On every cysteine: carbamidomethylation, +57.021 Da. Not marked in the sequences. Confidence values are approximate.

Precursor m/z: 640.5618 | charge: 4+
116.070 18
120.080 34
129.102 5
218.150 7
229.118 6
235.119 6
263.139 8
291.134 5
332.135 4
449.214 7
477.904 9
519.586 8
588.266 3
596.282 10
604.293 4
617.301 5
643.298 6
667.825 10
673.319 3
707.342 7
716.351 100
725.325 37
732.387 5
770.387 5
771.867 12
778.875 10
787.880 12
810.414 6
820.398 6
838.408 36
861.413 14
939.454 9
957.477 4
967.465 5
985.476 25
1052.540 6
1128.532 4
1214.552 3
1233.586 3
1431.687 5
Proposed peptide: HPDVFELFE(me)PTEDEKKEQEAK, probable
Chemical formula: C114H171N27O40 | Mass error: +0.2 ppm | Order not shown by the fragments: H1-P2, D3-V4, E12-K15, E17-E19, A20-K21
Ion assignments: 120.08 = immonium F; 129.10 = y1-H2O; 218.15 = y2; 235.12 = b2; 263.14 = internal FE(me)-CO; 291.13 = internal FE(me); 332.14 = b3-H2O; 449.21 = b4; 477.90 = y12 3+; 588.27 = internal PDVFE; 596.28 = b5; 604.29 = y5; 617.30 = y10 2+; 667.83 = y11 2+; 707.34 = y12-H2O 2+; 716.35 = y12 2+; 725.33 = b6; 732.39 = y6; 778.88 = y13-H2O 2+; 787.88 = y13 2+; 810.41 = a7; 820.40 = b7-H2O; 838.41 = b7; 861.41 = y14 2+; 957.48 = a8; 967.47 = b8-H2O; 985.48 = b8; 1128.53 = b9; 1233.59 = y10; 1431.69 = y12

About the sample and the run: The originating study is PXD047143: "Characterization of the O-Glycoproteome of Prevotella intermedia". Sample source (organism): Prevotella intermedia ATCC 25611 = DSM 20706. The sample: strain: ATCC 25611. Proteins were digested with trypsin. Note that the instrument was Orbitrap Fusion Lumos.